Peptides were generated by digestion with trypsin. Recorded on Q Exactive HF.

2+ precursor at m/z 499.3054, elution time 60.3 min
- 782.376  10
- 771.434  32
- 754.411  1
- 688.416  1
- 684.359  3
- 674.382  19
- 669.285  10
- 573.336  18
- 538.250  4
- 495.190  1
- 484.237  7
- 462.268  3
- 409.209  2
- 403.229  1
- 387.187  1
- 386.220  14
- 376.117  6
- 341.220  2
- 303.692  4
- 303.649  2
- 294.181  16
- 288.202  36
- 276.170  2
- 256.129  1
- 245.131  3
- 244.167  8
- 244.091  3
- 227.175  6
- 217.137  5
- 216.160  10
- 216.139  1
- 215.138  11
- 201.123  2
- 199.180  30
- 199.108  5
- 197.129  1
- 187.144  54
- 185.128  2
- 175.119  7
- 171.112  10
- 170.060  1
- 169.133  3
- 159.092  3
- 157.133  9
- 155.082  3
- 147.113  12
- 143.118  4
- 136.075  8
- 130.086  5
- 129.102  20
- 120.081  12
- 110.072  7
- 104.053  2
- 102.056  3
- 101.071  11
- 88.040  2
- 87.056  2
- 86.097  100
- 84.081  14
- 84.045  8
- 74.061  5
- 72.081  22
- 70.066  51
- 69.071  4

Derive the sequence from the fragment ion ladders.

Since the precursor at m/z 499.3054 has charge 2+, its neutral mass is 996.596 Da.

y ladder, read from the C-terminal end, beginning with water plus a proton (19.018):
y1 175.119: +156.101 = R
y2 288.202: +113.083 = L/I
y3 403.229: +115.027 = D
y5 573.336: +170.107 = a gap that may be A + V, or G + L/I (this step gives no order)
y6 674.382: +101.046 = T
y7 771.434: +97.052 = P
Last y ion to MH+: 226.17 = a mass that would fit L/I + L/I

What the steps support is [226.17 Da]PT[170.107 Da]DLR; they leave the rest open. Leu and Ile weigh the same, so both are written L.

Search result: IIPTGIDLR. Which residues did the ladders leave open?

226.17 Da is II, whose residues add up to 226.168.
170.107 Da is GI, whose residues add up to 170.106.
Whole peptide: calculated 996.597 Da, measured 996.596.

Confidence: 0.99
Peak labels: 70.066: P immonium, 74.061: T immonium, 86.097: L/I immonium, 88.040: D immonium, 143.118: internal-GI-CO, 171.112: internal-GI, 175.119: y1, 199.108: internal-PT, 199.180: a2, 227.175: b2, 256.129: internal-PTG, 288.202: y2, 386.220: y7^2, 387.187: internal-TGID, 403.229: y3, 484.237: internal-PTGID, 573.336: y5, 674.382: y6, 754.411: y7-NH3, 771.434: y7